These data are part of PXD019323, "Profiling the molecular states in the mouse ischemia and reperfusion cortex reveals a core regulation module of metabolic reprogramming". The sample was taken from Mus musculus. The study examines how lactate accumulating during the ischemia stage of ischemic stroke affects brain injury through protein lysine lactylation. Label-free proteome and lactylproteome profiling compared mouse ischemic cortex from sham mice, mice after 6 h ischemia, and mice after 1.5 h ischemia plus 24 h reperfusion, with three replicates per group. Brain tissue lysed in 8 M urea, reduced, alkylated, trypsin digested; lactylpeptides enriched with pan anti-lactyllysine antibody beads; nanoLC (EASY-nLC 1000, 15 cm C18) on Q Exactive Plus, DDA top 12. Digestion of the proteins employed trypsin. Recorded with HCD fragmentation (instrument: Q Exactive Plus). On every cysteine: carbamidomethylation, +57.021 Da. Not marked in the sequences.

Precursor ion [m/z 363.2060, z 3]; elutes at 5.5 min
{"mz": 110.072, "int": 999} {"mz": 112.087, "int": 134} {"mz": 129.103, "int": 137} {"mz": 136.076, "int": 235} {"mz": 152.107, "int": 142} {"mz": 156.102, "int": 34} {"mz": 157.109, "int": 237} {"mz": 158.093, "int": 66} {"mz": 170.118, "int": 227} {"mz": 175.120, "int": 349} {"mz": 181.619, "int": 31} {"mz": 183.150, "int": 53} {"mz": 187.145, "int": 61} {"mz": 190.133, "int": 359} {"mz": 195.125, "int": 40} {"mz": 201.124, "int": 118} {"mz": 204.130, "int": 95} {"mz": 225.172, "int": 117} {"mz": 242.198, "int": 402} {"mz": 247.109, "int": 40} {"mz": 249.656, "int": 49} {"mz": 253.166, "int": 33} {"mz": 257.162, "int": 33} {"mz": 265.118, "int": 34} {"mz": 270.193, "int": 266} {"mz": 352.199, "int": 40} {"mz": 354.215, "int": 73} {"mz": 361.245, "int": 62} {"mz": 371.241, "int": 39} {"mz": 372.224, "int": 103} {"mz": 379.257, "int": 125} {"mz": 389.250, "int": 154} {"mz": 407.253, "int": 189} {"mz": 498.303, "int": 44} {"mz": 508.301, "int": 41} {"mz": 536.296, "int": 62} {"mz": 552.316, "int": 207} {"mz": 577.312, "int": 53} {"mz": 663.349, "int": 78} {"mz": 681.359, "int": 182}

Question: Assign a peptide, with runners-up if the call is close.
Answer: RIHEYK[+86.0368]R - fairly high, 90%

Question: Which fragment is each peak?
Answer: imm(H) = 110.072, imm(R-NH3) = 112.087, imm(Y) = 136.076, y1-H2O = 157.109, y1-NH3 = 158.093, y1 = 175.120, b3-H2O^2 = 195.125, b3^2 = 204.130, a2 = 242.198, b2-NH3 = 253.166, b2 = 270.193, y2-H2O = 371.241, y2-NH3 = 372.224, a3 = 379.257, y2 = 389.250, b3 = 407.253, a4 = 508.301, b4 = 536.296, y3 = 552.316, y4-H2O = 663.349, y4 = 681.359

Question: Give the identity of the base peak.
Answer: mz=110.072; ion=imm(H); description=the immonium ion of histidine

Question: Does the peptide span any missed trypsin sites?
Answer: 1, namely after R1.

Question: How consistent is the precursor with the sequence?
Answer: The calculated value is m/z 363.2051, and the resulting error is +2.5 ppm.